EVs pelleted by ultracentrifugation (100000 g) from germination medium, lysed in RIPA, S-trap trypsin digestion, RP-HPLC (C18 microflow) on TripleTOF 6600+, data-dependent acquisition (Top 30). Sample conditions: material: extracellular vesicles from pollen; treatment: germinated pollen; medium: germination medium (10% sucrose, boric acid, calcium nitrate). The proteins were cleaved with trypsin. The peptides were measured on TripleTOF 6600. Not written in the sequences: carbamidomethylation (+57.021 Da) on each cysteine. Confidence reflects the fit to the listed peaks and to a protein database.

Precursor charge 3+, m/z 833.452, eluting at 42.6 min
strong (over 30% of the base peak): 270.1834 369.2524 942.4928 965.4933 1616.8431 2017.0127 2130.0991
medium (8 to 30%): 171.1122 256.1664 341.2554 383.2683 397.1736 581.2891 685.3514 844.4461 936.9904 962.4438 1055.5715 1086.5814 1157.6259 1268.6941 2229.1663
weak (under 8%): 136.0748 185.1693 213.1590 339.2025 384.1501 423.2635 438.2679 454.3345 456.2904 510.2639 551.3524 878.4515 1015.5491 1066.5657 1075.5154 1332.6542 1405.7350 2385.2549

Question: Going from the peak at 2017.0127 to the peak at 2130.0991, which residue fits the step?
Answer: The step is 113.0864; leucine or isoleucine (L/I) has residue mass 113.0841 and matches it.

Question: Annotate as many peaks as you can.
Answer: 423.26 y3+, 685.35 y5+, 942.49 y8+, 1055.57 y9+, 1268.69 y11+, 1405.74 y12+, 1616.84 y15+, 844.45 y16++, 936.99 y18++, 965.49 y19++, 2017.01 y20+, 2130.10 y21+, 2229.17 y22+, 2385.25 y24+, 171.11 b2+, 270.18 b3+, 369.25 b4+, 551.35 b6-H2O+, 341.26 a4+, 213.16 int(VL), 256.17 int(GVV), 136.07 imm(Y)

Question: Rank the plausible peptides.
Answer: IGVVLSGGQAPGGHNVISGIFDYLK
Posterior probability: 0.99

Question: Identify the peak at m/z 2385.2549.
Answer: m/z: 2385.2549 | Ion: y24+ | Description: the last 24 residues (GVVLSGGQAPGGHNVISGIFDYLK), charge 1+